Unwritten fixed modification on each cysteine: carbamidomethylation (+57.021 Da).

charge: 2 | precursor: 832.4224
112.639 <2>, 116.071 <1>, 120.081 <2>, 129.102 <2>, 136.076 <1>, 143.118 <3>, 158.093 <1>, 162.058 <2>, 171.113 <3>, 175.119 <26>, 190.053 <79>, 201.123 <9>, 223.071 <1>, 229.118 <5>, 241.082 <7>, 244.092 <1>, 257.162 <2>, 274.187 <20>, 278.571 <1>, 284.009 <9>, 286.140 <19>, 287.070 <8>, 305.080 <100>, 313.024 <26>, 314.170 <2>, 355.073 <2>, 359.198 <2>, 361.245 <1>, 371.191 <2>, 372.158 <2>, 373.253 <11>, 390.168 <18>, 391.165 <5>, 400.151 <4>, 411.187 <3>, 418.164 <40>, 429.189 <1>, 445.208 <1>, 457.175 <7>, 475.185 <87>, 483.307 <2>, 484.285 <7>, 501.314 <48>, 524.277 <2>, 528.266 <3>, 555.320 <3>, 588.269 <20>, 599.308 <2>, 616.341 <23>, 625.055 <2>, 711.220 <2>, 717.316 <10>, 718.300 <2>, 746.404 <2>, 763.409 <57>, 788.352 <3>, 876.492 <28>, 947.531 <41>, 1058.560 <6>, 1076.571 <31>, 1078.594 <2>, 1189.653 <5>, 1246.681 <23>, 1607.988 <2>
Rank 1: [Acetyl]-M[Oxidation]DLGLEAIFDQVVR (very strong)
Mods: acetylation on the N-terminus and oxidation on M1 | Formula: C73H118N18O24S | Error: +0.9 ppm | Matched intensity: 91% | Backbone bonds with an ion: 13 of 13 | Species: Homo sapiens | Residues whose order the peaks leave open: none
Peak identities:
112.639 <2> = ?, 116.071 <1> = ?, 120.081 <2> = imm. F, 129.102 <2> = ?, 136.076 <1> = ?, 143.118 <3> = LG-CO internal, 158.093 <1> = y1-NH3, 162.058 <2> = a1, 171.113 <3> = LG internal, 175.119 <26> = y1, 190.053 <79> = b1, 201.123 <9> = DL-CO internal, 223.071 <1> = ?, 229.118 <5> = DL internal, 241.082 <7> = b2-CH4SO, 244.092 <1> = DQ internal, 257.162 <2> = y2-NH3, 274.187 <20> = y2, 278.571 <1> = ?, 284.009 <9> = ?, 286.140 <19> = DLG internal, 287.070 <8> = b2-H2O, 305.080 <100> = b2, 313.024 <26> = ?, 314.170 <2> = LEA internal, 355.073 <2> = ?, 359.198 <2> = ?, 361.245 <1> = ?, 371.191 <2> = GLEA internal, 372.158 <2> = ?, 373.253 <11> = y3, 390.168 <18> = a3, 391.165 <5> = ?, 400.151 <4> = b3-H2O, 411.187 <3> = b4-CH4SO, 418.164 <40> = b3, 429.189 <1> = ?, 445.208 <1> = ?, 457.175 <7> = b4-H2O, 475.185 <87> = b4, 483.307 <2> = y4-H2O, 484.285 <7> = y4-NH3, 501.314 <48> = y4, 524.277 <2> = ?, 528.266 <3> = ?, 555.320 <3> = ?, 588.269 <20> = b5, 599.308 <2> = ?, 616.341 <23> = y5, 625.055 <2> = ?, 711.220 <2> = ?, 717.316 <10> = b6, 718.300 <2> = ?, 746.404 <2> = ?, 763.409 <57> = y6, 788.352 <3> = b7, 876.492 <28> = y7, 947.531 <41> = y8, 1058.560 <6> = y9-H2O, 1076.571 <31> = y9, 1078.594 <2> = ?, 1189.653 <5> = y10, 1246.681 <23> = y11, 1607.988 <2> = ?

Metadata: Sample species: Homo sapiens. Tandem mass spectra were obtained by HCD.